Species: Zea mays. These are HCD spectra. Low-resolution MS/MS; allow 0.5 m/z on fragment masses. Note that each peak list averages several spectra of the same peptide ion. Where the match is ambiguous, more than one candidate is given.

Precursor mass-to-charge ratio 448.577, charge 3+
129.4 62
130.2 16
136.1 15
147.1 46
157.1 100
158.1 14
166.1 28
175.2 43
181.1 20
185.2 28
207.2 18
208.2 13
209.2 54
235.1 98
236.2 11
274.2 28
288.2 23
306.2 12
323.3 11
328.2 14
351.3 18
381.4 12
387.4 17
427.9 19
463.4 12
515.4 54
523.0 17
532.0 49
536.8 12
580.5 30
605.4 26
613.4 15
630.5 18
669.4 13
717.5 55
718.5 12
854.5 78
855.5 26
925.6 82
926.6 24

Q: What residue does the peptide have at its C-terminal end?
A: Arginine, R.

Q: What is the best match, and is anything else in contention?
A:
1. ALPHAHSDNIIR: 99%

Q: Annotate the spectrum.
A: y1-H2O or a2 = 157.1; y1 = 175.2; b2 = 185.2; y2 = 288.2; y10^3+ = 387.4; y7^2+ = 427.9; y8^2+ or b9-H2O^2+ = 463.4; y4 = 515.4; y9-H2O^2+ = 523.0; y9^2+ = 532.0; y10^2+ = 580.5; y5-NH3 = 613.4; y5 = 630.5; y6 = 717.5; y6 M+1 = 718.5; y7 = 854.5; y7 M+1 = 855.5; y8 = 925.6; y8 M+1 = 926.6

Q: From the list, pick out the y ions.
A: y1, y2, y4, y5, y6, y7, y8, y9 and y10.